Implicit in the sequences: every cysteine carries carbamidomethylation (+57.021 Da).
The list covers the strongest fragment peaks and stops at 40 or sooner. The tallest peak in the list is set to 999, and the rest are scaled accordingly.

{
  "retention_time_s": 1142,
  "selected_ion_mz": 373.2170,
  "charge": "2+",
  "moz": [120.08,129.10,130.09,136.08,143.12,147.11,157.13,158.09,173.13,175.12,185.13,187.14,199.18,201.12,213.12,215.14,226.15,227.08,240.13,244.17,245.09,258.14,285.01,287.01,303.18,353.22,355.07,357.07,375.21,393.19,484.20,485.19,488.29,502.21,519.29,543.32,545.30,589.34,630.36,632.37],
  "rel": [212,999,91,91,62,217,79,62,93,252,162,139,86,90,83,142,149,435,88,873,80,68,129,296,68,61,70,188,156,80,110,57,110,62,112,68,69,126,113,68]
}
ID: SLGLMPK
Confidence: 99%
Next best: none close
Modifications: none
Theoretical neutral mass: 744.4204 Da
Mass error: -1.3 ppm
Explained intensity: 46%
Backbone bonds with an ion: 5 of 6
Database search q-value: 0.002
Measured neutral mass: 744.419 Da
Termini: one end was not made by the enzyme
Ions assigned: 129.10 -> y1-18, 244.17 -> y2, 147.11 -> y1, 375.21 -> y3, 226.15 -> y2-18, 488.29 -> y4, 173.13 -> a2, 130.09 -> y1-17, 201.12 -> b2, 240.13 -> b3-18, 258.14 -> b3, 353.22 -> b4-18

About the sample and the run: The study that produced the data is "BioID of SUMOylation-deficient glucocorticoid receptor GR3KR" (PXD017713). This one is from Homo sapiens. Recorded for this sample: strain: Flp-In 293 T-REx; material: cells; genotype: BirA*-GR3KR SUMOylation-deficient glucocorticoid receptor (K277,293,703R), tetracycline-inducible; treatment: vehicle (ethanol); time: 6 h; extract: Strep-Tactin biotin pull-down. enzyme=trypsin. Precursors were fragmented using HCD; instrument: LTQ Orbitrap Elite.